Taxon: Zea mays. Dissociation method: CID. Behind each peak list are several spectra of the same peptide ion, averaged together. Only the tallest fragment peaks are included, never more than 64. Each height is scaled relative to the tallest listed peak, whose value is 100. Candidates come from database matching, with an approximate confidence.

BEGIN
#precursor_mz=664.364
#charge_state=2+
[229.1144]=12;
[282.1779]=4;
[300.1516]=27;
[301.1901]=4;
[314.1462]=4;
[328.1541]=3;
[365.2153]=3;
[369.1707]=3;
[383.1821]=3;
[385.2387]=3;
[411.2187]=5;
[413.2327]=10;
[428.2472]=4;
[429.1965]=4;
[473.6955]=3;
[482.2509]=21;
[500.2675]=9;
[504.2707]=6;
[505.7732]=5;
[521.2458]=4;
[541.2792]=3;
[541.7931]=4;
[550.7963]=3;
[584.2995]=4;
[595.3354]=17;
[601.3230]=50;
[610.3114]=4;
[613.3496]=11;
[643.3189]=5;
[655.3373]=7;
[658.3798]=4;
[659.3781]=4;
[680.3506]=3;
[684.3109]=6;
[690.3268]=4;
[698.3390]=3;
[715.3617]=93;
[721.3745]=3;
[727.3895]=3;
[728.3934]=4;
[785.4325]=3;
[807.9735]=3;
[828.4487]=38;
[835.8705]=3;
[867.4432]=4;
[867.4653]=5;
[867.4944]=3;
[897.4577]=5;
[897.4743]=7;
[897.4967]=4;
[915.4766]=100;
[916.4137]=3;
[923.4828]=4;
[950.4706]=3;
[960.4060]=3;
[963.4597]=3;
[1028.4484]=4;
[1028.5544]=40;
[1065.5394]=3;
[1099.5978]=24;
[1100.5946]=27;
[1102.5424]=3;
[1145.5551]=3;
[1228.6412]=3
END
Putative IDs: {"VEALSINPSLER": "very strong"}
Theoretical neutral mass: 1326.7143 Da
Matched intensity: 77%
Peaks accounted for: y4 (504.2707), y5 +P (601.3230), y6 +N (715.3617), y7 +I (828.4487), y8 +S (915.4766), y9 +L (1028.5544), y10 +A (1099.5978), y11 +E (1228.6412), b2 +VE (229.1144), b3 +A (300.1516), b4 +L (413.2327), b5 +S (500.2675), b6 +I (613.3496), b7 +N (727.3895), y5-NH3 (584.2995), y6-NH3 (698.3390), y8-H2O (897.4743), y9-H2O^2 (505.7732), y10-NH3^2 (541.7931), b5-H2O (482.2509), b6-H2O (595.3354), a4 (385.2387), internal LSIN (428.2472), y10 13C (1100.5946)